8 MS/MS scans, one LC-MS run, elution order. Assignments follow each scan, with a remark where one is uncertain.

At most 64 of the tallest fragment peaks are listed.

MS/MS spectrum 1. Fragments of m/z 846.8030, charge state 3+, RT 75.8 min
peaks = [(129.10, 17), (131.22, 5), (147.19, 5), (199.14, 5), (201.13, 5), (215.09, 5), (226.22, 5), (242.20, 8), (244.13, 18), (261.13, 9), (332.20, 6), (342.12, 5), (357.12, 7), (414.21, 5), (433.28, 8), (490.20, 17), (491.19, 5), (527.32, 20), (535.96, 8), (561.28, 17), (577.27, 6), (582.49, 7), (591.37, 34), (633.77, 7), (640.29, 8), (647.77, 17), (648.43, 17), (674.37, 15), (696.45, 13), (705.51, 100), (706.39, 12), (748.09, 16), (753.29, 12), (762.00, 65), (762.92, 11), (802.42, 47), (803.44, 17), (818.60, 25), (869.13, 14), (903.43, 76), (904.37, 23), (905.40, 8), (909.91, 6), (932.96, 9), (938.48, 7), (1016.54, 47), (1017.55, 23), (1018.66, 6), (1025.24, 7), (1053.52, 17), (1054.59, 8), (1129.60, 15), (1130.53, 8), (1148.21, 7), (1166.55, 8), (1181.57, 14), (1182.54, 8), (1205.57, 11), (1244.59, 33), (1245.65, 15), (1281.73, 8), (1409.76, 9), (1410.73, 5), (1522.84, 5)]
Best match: KN[Deamidated]GLRVTPADQIDIITGALAGTANK (prob. 0.90)
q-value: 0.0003
Measured neutral mass: 2537.387 Da
Order taken from the database: G3-L4, R5-A9, G17-A18
Interpreted peaks: 147.19 -> y1, 261.13 -> y2, 131.22 -> y2²⁺, 332.20 -> y3, 433.28 -> y4, 490.20 -> y5, 561.28 -> y6, 674.37 -> y7, 802.42 -> y9, 903.43 -> y10, 1016.54 -> y11, 1129.60 -> y12, 1244.59 -> y13, 1148.21 -> y23²⁺, 1205.57 -> y24²⁺, 244.13 -> b2, 414.21 -> b4, 938.48 -> b9, 527.32 -> b10²⁺, 1181.57 -> b11, 591.37 -> b11²⁺, 647.77 -> b12²⁺, 1409.76 -> b13, 705.51 -> b13²⁺, 1522.84 -> b14, 762.00 -> b14²⁺, 818.60 -> b15²⁺, 869.13 -> b16²⁺, 932.96 -> b18²⁺, 1025.24 -> b20²⁺, 129.10 -> y1-H2O, 226.22 -> b2-H2O, 696.45 -> b13-H2O²⁺, 1053.52 -> b10 or b21²⁺, 491.19 -> y5 iso1, 803.44 -> y9 iso1, 904.37 -> y10 iso1, 1017.55 -> y11 iso1, 1182.54 -> b11 iso1, 1245.65 -> y13 iso1, 1410.73 -> b13 iso1

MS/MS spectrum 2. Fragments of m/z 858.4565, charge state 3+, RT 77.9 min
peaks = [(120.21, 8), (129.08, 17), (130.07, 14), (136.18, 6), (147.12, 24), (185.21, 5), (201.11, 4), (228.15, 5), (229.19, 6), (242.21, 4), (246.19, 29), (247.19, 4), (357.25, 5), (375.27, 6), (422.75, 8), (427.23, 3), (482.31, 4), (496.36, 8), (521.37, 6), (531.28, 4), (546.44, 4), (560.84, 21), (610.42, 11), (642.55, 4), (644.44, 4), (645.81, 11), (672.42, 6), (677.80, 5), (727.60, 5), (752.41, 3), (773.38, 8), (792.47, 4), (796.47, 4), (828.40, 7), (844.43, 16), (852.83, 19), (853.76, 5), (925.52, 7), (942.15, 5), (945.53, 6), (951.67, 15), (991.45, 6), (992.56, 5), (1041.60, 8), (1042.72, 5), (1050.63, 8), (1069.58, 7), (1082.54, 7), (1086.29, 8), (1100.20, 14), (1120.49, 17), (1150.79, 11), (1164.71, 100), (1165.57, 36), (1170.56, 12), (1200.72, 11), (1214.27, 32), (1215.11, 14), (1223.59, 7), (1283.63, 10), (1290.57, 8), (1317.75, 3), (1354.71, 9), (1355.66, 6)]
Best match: unassigned
Measured neutral mass: 2572.348 Da

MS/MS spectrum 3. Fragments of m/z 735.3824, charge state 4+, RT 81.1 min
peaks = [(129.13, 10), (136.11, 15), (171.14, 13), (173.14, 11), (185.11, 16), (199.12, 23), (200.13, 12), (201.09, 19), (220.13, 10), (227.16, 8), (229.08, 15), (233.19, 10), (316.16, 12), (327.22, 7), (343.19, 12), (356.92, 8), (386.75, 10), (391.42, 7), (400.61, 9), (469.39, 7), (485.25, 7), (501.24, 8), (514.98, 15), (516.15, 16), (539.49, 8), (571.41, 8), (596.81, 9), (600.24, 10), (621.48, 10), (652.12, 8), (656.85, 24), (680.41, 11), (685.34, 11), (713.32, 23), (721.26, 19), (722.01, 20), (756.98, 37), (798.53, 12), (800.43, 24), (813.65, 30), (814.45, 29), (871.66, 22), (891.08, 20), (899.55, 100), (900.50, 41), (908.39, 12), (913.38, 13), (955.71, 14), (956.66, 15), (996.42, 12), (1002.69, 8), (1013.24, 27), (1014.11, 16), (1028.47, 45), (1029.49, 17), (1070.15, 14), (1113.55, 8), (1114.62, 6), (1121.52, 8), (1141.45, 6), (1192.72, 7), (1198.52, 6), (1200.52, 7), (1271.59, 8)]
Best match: VNRDN[Deamidated]ISLDLGNNAEAVILREDMLPR (prob. 0.75); alternatively VN[Deamidated]RDNISLDLGNNAEAVILREDMLPR (prob. 0.25)
Positional isomers that this scan does not fully resolve.
Measured neutral mass: 2937.500 Da
Interpreted peaks, assuming the first: 516.15 -> y4, 316.16 -> y5²⁺, 1029.49 -> y8, 621.48 -> y10²⁺, 756.98 -> y13²⁺, 899.55 -> y16²⁺, 1070.15 -> y19²⁺, 485.25 -> b4, 600.24 -> b5, 713.32 -> b6, 800.43 -> b7, 400.61 -> b7²⁺, 913.38 -> b8, 1028.47 -> b9, 514.98 -> b9²⁺, 1141.45 -> b10, 571.41 -> b10²⁺, 1198.52 -> b11, 955.71 -> b18²⁺, 685.34 -> a6, 656.85 -> b12²⁺ or y11²⁺, 813.65 -> b15²⁺ or y14²⁺

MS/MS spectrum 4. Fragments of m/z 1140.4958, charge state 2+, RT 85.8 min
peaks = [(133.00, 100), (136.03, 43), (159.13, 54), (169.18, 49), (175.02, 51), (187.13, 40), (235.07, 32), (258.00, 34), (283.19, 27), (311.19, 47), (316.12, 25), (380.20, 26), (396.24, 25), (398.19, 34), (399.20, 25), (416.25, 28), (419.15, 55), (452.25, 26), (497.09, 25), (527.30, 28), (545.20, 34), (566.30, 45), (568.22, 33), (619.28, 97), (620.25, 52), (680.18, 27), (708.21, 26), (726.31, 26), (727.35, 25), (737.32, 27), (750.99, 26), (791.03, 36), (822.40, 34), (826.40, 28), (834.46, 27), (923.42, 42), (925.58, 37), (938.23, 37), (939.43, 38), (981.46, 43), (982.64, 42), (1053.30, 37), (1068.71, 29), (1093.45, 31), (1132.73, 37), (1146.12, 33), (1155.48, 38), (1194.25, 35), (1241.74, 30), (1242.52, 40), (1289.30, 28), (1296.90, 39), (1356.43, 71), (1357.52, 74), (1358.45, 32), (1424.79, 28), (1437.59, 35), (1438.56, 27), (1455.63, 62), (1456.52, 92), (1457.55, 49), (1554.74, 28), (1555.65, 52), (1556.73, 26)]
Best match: EGAASFYVVDTSDFGN[Deamidated]SGNWR (prob. 0.85); alternatively EGAASFYVVDTSDFGNSGN[Deamidated]WR (prob. 0.10)
Positional isomers that this scan does not fully resolve.
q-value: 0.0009
Measured neutral mass: 2278.977 Da
Order taken from the database: E1-G2, A4-S5, F6-Y7, T11-S12, F14-N16, S17-W20
Interpreted peaks, assuming the first: 175.02 -> y1, 619.28 -> y5, 938.23 -> y8, 1053.30 -> y9, 1241.74 -> y11, 1356.43 -> y12, 1455.63 -> y13, 1554.74 -> y14, 187.13 -> b2, 258.00 -> b3, 416.25 -> b5, 726.31 -> b7, 398.19 -> b5-H2O, 545.20 -> b6-H2O, 708.21 -> b7-H2O, 136.03 -> immonium Y, 159.13 -> immonium W, 620.25 -> y5 iso1, 1357.52 -> y12 iso1

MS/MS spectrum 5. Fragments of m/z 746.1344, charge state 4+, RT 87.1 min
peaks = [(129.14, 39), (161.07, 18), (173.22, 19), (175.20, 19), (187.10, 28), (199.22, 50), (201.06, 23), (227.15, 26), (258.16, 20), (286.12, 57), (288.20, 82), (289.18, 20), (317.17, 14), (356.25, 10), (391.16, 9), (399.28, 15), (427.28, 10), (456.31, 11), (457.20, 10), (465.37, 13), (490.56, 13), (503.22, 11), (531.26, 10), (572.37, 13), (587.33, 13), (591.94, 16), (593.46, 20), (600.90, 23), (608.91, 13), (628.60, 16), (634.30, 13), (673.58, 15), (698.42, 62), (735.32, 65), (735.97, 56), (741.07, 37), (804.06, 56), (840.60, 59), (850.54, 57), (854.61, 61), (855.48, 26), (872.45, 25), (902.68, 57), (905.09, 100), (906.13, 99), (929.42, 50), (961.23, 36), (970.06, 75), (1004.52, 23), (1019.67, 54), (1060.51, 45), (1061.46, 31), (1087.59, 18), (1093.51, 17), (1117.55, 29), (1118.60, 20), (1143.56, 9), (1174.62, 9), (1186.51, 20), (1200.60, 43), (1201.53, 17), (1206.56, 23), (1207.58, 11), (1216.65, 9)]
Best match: LLEAKN[Deamidated]STAMLTTFNEVNMKPIMDLR (prob. 0.90)
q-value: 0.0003
Measured neutral mass: 2980.508 Da
Order taken from the database: K5-A9, F14-N15, N18-M19, K20-D24
Interpreted peaks: 175.20 -> y1, 288.20 -> y2, 872.45 -> y7, 1117.55 -> y9, 1216.65 -> y10, 608.91 -> y10²⁺, 673.58 -> y11²⁺, 804.06 -> y13²⁺, 854.61 -> y14²⁺, 905.09 -> y15²⁺, 961.23 -> y16²⁺, 227.15 -> b2, 356.25 -> b3, 427.28 -> b4, 929.42 -> b9, 465.37 -> b9²⁺, 1060.51 -> b10, 587.33 -> b11²⁺, 199.22 -> a2, 399.28 -> a4, 1061.46 -> b10 iso1, 1118.60 -> y9 iso1

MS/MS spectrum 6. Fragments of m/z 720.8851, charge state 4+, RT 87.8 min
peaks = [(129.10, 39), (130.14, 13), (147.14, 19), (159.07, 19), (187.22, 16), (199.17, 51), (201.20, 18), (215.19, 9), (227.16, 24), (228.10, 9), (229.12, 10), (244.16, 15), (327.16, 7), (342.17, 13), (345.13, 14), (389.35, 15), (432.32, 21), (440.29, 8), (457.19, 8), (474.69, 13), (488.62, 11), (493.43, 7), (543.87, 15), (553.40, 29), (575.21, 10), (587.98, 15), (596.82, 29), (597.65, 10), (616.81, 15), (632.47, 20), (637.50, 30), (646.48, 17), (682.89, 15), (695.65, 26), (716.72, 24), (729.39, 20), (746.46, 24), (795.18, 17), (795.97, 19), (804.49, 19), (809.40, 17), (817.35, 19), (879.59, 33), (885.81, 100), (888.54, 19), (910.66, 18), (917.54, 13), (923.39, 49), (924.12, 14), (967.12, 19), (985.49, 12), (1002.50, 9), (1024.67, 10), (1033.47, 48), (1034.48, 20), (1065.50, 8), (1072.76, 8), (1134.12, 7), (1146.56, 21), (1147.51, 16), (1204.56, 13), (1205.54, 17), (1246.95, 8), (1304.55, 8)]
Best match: ILDDLRHLESVVTN[Deamidated]KISEIEADLEK (prob. 0.90)
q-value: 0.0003
Measured neutral mass: 2879.511 Da
Order taken from the database: L5-H7, L8-E9, V12-K15, S17-E18, I19-E20, A21-D22, L23-E24
Interpreted peaks: 147.14 -> y1, 389.35 -> y3, 575.21 -> y5, 817.35 -> y7, 1033.47 -> y9, 1146.56 -> y10, 888.54 -> y16²⁺, 885.81 -> y23³⁺, 923.39 -> y24³⁺, 227.16 -> b2, 342.17 -> b3, 457.19 -> b4, 432.32 -> b7²⁺, 553.40 -> b9²⁺, 596.82 -> b10²⁺, 646.48 -> b11²⁺, 1246.95 -> b22²⁺, 129.10 -> y1-H2O, 199.17 -> a2, 637.50 -> b11-H2O²⁺ or y11²⁺, 695.65 -> y12²⁺ or b12²⁺, 879.59 -> y16-H2O²⁺ or y23-H2O³⁺, 1034.48 -> y9 iso1, 1147.51 -> y10 iso1

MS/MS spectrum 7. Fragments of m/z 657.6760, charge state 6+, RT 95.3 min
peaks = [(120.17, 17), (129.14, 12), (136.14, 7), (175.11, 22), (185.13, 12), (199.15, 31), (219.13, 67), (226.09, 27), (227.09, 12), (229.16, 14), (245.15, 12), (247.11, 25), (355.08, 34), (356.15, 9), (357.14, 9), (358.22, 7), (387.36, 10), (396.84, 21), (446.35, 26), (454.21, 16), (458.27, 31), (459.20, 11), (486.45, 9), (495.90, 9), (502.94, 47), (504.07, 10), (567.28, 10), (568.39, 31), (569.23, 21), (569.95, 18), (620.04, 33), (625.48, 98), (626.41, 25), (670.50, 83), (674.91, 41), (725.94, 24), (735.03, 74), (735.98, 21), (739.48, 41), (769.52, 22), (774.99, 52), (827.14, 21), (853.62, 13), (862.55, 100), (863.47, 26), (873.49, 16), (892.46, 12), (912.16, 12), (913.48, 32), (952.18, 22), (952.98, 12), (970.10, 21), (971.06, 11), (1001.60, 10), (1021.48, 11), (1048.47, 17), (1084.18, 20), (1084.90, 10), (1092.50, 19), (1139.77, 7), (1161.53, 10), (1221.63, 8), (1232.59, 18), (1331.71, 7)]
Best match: LHK[Carbamyl]AHYVLMNVEAPQEVIDELETTFRFNDAVIR (prob. 0.75); alternatively [Carbamyl]-LHKAHYVLMNVEAPQEVIDELETTFRFNDAVIR (prob. 0.10); alternatively something unlisted (prob. 0.15)
Positional isomers that this scan does not fully resolve.
Measured neutral mass: 3940.012 Da
Interpreted peaks, assuming the first: 175.11 -> y1, 387.36 -> y3, 458.27 -> y4, 495.90 -> y8²⁺, 620.04 -> y10²⁺, 670.50 -> y11²⁺, 735.03 -> y12²⁺, 913.48 -> y15²⁺, 970.10 -> y16²⁺, 1084.18 -> y18²⁺, 247.11 -> b4²⁺, 892.46 -> b7, 1221.63 -> y10-NH3, 1331.71 -> b11-H2O, 1232.59 -> b10-H2O or y21²⁺, 120.17 -> immonium F, 136.14 -> immonium Y, 459.20 -> y4 iso1

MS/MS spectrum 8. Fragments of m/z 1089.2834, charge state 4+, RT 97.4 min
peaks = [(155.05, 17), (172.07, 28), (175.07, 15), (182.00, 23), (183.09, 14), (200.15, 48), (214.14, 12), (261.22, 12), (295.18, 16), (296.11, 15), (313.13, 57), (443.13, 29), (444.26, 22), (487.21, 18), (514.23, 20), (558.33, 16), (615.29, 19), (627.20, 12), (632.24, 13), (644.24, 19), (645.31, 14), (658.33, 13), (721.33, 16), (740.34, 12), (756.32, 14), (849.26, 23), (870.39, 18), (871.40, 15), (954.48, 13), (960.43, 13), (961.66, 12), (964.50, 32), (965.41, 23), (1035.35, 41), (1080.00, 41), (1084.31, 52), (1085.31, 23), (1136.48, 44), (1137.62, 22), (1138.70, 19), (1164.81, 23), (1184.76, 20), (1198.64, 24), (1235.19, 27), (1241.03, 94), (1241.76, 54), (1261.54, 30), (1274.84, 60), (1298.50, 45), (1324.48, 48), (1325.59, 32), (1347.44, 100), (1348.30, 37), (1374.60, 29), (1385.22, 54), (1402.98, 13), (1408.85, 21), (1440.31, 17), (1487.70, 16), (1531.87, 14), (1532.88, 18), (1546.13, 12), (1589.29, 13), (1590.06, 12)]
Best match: QAIFATPAFQVDGKFDNSRYNGILNQMGMTADQYAQALR picked at isotope +3 (prob. 0.75); alternatively QAIFATPAFQVDGKFDNSRYN[Deamidated]GILNQMGMTADQYAQALR picked at isotope +2 (prob. 0.10); alternatively something unlisted (prob. 0.15)
Either deamidation, or the instrument picked a heavier isotope.
Measured neutral mass: 4353.104 Da (M+3 peak)
Interpreted peaks, assuming the first: 175.07 -> y1, 487.21 -> y4, 558.33 -> y5, 721.33 -> y6, 849.26 -> y7, 964.50 -> y8, 1035.35 -> y9, 1136.48 -> y10, 1324.48 -> y12, 1531.87 -> y27²⁺, 1589.29 -> y28²⁺, 1184.76 -> y31³⁺, 200.15 -> b2, 313.13 -> b3, 632.24 -> b6, 1198.64 -> y21-H2O²⁺, 182.00 -> b2-H2O, 295.18 -> b3-H2O, 443.13 -> b4-NH3, 514.23 -> b5-NH3, 615.29 -> b6-NH3, 172.07 -> a2, 1084.31 -> parent-H2O⁴⁺, 965.41 -> y8 iso1, 1137.62 -> y10 iso1, 1325.59 -> y12 iso1

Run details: Digestion of the proteins employed trypsin. The mass spectrometer used was Orbitrap Fusion, with HCD as the fragmentation method. Fragment m/z values are accurate only to about 0.5.